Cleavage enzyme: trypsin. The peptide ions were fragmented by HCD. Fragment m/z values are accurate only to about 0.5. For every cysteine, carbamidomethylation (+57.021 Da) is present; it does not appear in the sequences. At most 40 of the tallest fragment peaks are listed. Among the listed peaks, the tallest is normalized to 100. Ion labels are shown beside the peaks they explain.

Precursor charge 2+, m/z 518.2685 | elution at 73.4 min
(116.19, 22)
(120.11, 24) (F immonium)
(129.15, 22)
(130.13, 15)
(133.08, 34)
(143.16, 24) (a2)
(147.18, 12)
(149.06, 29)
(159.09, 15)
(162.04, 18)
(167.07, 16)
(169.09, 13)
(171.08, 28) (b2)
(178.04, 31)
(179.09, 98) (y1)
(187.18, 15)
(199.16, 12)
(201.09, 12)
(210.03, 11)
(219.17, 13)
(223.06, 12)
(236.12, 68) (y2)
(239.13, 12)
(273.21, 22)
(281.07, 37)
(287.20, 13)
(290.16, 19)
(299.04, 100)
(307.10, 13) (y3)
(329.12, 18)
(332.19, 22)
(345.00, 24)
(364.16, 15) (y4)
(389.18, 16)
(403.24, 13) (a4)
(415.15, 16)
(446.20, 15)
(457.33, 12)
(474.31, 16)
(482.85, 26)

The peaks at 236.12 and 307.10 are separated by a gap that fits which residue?
Measured gap 70.98 versus residue mass 71.04: a match to alanine (A).

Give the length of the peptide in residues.
11 residues long.

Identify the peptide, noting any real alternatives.
VALFAAVGAGC, 0.99

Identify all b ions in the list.
b2.